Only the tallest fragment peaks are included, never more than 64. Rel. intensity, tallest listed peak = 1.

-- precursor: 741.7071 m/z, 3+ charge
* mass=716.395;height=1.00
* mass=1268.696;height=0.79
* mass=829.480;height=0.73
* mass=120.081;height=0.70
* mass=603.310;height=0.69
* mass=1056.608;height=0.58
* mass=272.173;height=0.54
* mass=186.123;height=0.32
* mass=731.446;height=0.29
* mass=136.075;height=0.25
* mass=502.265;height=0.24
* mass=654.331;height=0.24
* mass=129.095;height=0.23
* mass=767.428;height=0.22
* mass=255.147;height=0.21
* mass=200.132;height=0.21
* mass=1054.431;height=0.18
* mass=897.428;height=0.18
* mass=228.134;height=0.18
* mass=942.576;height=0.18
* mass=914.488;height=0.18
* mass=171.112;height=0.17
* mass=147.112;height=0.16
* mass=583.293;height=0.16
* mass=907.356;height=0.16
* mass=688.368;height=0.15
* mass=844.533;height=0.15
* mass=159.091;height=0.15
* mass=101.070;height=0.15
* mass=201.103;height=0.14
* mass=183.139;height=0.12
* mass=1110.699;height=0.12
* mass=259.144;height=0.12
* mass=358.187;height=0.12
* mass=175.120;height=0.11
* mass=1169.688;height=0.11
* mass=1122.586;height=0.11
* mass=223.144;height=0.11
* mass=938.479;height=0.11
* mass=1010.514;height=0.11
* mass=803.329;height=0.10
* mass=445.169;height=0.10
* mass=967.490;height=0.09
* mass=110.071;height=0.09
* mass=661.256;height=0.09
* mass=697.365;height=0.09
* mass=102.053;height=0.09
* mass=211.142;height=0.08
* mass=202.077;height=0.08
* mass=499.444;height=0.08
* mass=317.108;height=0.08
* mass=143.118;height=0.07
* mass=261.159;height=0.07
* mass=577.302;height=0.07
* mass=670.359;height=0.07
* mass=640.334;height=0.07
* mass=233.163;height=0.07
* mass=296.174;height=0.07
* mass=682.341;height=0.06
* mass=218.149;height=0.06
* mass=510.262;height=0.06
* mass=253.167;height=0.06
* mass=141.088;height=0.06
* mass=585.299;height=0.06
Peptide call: SNDQSFNNFINILLTTEPR
How sure: very high, 99%
Competing matches: -
Theoretical neutral mass: 2222.0968 Da; Precursor error: +1.2 ppm; Share of listed intensity explained: 50%; Bond coverage: 12 of 18; Order not fixed by the main ion series: S1-D3, S5-N8, T16-E17
Peak identities:
  101.070 imm(Q)
  120.081 imm(F)
  175.120 y1
  228.134 internal-IN
  233.163 internal-FI-CO
  255.147 y2-NH3
  261.159 internal-FI
  272.173 y2
  317.108 b3
  445.169 b4
  502.265 y4
  585.299 y5-H2O
  603.310 y5
  661.256 b6-H2O
  716.395 y6
  829.480 y7
  907.356 b8
  942.576 y8
  1054.431 b9
  1056.608 y9
  1169.688 y10

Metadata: Peptides were produced with trypsin as the protease.